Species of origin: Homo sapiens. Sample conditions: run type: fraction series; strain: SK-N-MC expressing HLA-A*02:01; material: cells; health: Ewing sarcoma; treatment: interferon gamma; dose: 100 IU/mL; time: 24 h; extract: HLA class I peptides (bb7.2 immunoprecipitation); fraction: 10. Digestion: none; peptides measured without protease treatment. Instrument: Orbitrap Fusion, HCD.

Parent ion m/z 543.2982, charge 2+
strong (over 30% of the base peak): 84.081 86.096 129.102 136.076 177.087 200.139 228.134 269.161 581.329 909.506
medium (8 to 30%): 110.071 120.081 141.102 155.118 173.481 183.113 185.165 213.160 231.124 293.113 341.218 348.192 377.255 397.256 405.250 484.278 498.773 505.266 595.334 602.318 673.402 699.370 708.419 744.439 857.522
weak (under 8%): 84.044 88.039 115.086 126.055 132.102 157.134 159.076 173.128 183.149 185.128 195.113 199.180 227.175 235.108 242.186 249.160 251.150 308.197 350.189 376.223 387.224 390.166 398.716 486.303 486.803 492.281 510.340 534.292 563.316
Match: VLYEPPPLSA
Est. probability: 99%
Modifications: none | Formula: C52H80N10O15 | Explained intensity: 43% | Source protein: DNA repair and recombination protein RAD54-like (RAD54L, Q92698) | Position in protein: 119-128 | Organism: Homo sapiens
Fragment assignments:
177.087	y2
387.224	y4
484.278	y5
581.329	y6
213.160	b2
376.223	b3
505.266	b4
602.318	b5
699.370	b6
909.506	b8
159.076	y2-H2O
563.316	y6-H2O
185.165	a2
534.292	prec-H2O(2+)
308.197	int. PPL
390.166	int. YEP
405.250	int. PPPL
492.281	int. PPPLS
84.044	Imm-E-H2O
86.096	Imm-L/I
136.076	Imm-Y
Likely interfering peptide: NLLAYLKHL/2 at m/z 542.83, with y1 132.102, b2 228.134, y2 269.161, b3 341.218, y3 397.256, y4 510.340, y5 673.402, y6 744.439, y7 857.522